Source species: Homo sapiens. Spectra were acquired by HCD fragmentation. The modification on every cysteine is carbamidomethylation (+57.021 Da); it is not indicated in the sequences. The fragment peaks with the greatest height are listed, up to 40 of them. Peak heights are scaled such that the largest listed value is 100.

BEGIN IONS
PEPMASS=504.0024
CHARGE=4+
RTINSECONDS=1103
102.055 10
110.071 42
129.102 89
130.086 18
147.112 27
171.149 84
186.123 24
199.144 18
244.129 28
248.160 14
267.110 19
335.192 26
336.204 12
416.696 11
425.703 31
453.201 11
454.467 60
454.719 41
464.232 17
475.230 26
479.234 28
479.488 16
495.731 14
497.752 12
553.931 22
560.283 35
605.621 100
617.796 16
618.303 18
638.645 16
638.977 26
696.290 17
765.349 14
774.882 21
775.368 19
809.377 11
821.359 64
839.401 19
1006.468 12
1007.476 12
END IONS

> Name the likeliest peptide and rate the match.
VVHEKADDLGKGGNEESTK
Estimated probability: 0.99

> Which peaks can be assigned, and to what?
147.112 is y1, 248.160 is y2, 335.192 is y3, 464.232 is y4, 821.359 is y8, 475.230 is y9++, 1006.468 is y10, 560.283 is y11++, 617.796 is y12++, 774.882 is y15++, 839.401 is y16++, 605.621 is y17+++, 454.467 is y17++++, 638.645 is y18+++, 479.234 is y18++++, 199.144 is b2, 336.204 is b3, 129.102 is y1-H2O, 130.086 is y1-NH3, 171.149 is a2, 186.123 is int. GK, 267.110 is int. HE, 102.055 is Imm-E, 110.071 is Imm-H, 454.719 is y17++++ isotope, 479.488 is y18++++ isotope, 618.303 is y12++ isotope, 638.977 is y18+++ isotope, 1007.476 is y10 isotope